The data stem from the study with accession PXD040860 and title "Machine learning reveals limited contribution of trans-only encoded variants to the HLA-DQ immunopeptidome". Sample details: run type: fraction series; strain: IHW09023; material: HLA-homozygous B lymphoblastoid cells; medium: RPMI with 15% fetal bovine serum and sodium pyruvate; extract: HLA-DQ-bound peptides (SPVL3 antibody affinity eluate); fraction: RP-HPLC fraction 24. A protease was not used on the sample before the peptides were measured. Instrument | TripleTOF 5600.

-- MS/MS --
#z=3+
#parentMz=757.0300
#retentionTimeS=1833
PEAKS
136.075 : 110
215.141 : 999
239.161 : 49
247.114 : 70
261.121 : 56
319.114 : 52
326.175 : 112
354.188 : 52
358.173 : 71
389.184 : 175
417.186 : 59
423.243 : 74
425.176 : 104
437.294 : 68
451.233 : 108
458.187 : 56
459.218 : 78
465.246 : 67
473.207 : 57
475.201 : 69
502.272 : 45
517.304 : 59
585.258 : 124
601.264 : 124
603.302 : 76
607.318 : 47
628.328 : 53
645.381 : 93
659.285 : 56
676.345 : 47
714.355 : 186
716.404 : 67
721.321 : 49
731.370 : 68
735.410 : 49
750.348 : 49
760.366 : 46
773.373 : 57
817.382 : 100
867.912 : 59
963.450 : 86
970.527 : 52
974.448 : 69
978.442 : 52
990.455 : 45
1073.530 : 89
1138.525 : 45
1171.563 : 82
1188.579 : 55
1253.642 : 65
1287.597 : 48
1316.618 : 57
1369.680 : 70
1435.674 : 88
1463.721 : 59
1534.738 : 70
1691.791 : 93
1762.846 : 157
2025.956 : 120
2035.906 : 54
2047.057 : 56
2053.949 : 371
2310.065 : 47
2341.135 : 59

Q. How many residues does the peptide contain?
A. 19 amino acid residues.

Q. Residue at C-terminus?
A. Valine, V.

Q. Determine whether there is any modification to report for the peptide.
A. No, none.

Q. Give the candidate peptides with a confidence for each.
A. LPDPYQKQCDQFVAEYEPV
Est. probability: 99%

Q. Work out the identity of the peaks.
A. {"136.075": "Imm-Y", "215.141": "y2", "326.175": "b3", "389.184": "int. PYQ", "423.243": "b4", "473.207": "int. PDPY", "475.201": "int. KQCD", "601.264": "int. PDPYQ", "714.355": "b6", "773.373": "b13-NH3^2+", "817.382": "b14^2+", "963.450": "b16^2+", "970.527": "b8", "1073.530": "b9", "1171.563": "b10-NH3", "1188.579": "b10", "1316.618": "b11", "1435.674": "a12", "1463.721": "b12", "1762.846": "b15"}

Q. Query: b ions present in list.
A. b3, b4, b6, b8, b9, b10, b11, b12, b14, b15 and b16.

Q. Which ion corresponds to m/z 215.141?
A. The peak at m/z 215.141 is assigned to y2, which represents the last 2 residues (PV), charge 1+.